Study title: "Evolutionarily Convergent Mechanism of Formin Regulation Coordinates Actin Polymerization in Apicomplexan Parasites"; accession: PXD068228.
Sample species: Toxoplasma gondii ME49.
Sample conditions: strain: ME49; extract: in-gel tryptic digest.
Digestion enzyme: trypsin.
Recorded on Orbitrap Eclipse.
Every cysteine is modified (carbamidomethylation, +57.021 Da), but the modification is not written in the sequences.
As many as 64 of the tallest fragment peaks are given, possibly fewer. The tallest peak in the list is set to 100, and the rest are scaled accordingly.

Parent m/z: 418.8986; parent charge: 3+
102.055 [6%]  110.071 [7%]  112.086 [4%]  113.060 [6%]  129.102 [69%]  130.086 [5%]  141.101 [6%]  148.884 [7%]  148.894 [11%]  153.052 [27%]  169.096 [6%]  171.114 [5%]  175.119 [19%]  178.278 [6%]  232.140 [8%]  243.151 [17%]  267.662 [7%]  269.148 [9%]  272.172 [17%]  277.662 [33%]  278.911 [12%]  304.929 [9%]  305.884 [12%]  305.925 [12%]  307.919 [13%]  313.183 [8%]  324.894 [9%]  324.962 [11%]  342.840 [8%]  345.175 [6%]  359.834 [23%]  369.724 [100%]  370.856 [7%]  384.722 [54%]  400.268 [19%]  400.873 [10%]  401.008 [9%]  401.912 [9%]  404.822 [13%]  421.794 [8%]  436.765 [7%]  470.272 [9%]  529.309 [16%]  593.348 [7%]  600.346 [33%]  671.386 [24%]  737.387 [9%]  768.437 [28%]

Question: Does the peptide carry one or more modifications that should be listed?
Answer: Modifications to report: none.

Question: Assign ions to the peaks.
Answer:
ion	m/z
y7^2+	384.722
y5	600.346
y7	768.437
y6	671.386
y1	175.119
y3	400.268
y2	272.172
y4	529.309
E immonium	102.055
b3	345.175
R-NH3 immonium	112.086

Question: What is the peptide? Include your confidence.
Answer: SKEAAPAAEKPR (0.99)

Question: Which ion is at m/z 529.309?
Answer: You are looking at y4 at m/z 529.309, which corresponds to the last 4 residues (EKPR), charge 1+.